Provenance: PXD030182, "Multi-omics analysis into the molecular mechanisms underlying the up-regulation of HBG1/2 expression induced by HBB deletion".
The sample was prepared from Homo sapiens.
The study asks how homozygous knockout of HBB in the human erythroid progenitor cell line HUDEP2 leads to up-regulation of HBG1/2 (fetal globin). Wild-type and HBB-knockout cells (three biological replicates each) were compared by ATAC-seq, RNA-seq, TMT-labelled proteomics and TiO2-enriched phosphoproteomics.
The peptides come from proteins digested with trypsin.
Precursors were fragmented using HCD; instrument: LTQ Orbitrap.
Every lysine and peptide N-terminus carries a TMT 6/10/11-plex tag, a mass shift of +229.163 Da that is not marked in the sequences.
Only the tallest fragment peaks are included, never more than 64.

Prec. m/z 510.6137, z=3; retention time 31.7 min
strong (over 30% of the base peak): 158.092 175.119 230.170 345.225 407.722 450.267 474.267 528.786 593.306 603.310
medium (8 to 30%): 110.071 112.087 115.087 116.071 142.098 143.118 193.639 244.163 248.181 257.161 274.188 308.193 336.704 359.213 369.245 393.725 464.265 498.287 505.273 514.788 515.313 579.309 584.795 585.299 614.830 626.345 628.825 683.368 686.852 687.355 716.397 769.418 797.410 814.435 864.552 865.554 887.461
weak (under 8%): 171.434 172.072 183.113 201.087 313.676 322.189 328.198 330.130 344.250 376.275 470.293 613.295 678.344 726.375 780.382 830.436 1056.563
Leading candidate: REQGNIEEAVR - confident, 99%
Modified residues: only the fixed ones
Precursor mass error: +2.1 ppm
Share of listed intensity explained: 67%
Bond coverage: 10 of 10
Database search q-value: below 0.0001
Organism: Homo sapiens
Peaks accounted for:
175.119  y1
274.188  y2
345.225  y3
474.267  y4
603.310  y5
716.397  y6
830.436  y7
887.461  y8
193.639  b1++
515.313  b2
322.189  b3++
814.435  b5
407.722  b5++
464.265  b6++
1056.563  b7
528.786  b7++
593.306  b8++
628.825  b9++
158.092  y1-NH3
257.161  y2-NH3
328.198  y3-NH3
585.299  y5-H2O
498.287  b2-NH3
626.345  b3-NH3
313.676  b3-NH3++
683.368  b4-NH3
797.410  b5-NH3
584.795  b8-NH3++
172.072  int(GN)
201.087  int(EA)
330.130  int(EEA)
112.087  immonium R-NH3
230.170  tag ion